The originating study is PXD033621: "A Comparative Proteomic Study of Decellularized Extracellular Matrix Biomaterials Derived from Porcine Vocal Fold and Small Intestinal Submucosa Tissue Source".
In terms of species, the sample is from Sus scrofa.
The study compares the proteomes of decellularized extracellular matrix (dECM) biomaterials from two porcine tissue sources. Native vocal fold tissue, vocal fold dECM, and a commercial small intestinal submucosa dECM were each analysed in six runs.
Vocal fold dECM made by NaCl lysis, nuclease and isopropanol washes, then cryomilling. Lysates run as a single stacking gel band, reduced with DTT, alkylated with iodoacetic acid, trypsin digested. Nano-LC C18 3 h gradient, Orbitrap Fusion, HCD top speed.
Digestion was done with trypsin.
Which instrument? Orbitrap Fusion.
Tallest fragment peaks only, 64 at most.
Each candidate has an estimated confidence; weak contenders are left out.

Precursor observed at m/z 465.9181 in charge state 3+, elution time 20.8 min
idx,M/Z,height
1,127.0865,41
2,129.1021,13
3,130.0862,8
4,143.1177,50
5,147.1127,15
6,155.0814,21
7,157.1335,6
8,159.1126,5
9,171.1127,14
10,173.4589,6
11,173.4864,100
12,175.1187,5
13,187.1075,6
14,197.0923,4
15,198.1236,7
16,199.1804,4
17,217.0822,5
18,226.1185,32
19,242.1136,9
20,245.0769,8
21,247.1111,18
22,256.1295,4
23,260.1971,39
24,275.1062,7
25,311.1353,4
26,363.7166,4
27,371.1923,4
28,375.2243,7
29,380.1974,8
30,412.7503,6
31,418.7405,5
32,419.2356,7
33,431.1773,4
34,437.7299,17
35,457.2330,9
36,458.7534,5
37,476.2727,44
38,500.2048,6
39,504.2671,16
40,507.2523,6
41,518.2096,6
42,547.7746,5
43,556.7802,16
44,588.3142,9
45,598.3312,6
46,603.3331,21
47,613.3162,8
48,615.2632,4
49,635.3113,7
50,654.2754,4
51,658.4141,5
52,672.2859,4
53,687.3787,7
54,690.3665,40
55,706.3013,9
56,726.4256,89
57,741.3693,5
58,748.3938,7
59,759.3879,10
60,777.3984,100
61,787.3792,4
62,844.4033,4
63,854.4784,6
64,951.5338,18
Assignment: AVLC(+58.01)PQPTRPQK (confidence 0.99)
PTMs: carboxymethylation on C4; Molecular formula: C60H102N18O18S; Calculated monoisotopic mass: 1394.7340 Da; Mass error: -1.1 ppm; Share of listed intensity explained: 31%; Cleavages seen: 6 of 11; Organism: Sus scrofa
Ions assigned:
| m/z | ion |
|---|---|
| 726.43 | y6 |
| 143.12 | a2 |
| 476.27 | y8++ |
| 951.53 | y8 |
| 556.78 | y9++ |
| 147.11 | y1 |
| 171.11 | b2 |
| 129.10 | y1-H2O |
| 130.09 | y1-NH3 |
| 613.32 | y10++ |
| 419.24 | y7-NH3++ |
| 854.48 | y7 |
| 418.74 | y7-H2O++ |
| 547.77 | y9-H2O++ |
| 363.72 | y6++ |